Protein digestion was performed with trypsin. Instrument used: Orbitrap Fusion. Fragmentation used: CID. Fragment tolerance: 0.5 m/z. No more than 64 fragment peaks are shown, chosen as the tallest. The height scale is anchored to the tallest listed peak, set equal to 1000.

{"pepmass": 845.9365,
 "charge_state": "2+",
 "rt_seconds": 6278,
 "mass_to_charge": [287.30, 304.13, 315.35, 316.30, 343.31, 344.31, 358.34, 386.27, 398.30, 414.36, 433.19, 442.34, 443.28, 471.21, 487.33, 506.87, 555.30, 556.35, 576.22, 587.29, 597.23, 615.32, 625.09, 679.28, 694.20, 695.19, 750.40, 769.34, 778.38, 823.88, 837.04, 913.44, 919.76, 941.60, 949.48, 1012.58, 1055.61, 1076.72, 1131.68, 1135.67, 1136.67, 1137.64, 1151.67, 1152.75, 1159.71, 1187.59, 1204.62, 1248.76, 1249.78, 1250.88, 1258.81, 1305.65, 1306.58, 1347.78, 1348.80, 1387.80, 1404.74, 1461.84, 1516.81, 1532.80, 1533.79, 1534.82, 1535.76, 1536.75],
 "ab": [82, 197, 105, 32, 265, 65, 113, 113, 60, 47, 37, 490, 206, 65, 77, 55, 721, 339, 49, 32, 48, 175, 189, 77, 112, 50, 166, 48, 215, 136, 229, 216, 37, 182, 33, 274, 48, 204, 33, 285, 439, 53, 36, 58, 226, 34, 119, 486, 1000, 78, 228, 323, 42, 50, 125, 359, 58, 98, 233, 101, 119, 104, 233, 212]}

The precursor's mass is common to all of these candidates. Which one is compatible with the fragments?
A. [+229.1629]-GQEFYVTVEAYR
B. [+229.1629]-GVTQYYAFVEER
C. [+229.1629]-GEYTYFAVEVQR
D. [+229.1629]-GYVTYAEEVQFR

Answer: B
Matches (b and y ions) = 4 for A, 20 for B, 4 for C and 3 for D.

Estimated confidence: 99%
Peaks accounted for:
287.30 → b1
304.13 → y2
358.34 → a2
386.27 → b2
433.19 → y3
487.33 → b3
587.29 → a4
597.23 → b4-H2O
615.32 → b4
679.28 → y5
750.40 → y6
778.38 → b5
837.04 → precursor-H2O^2+
913.44 → y7
941.60 → b6
1012.58 → b7
1076.72 → y8
1131.68 → a8
1159.71 → b8
1187.59 → y9-NH3
1204.62 → y9
1258.81 → b9
1305.65 → y10
1306.58 → y10 isotope
1387.80 → b10
1404.74 → y11
1516.81 → b11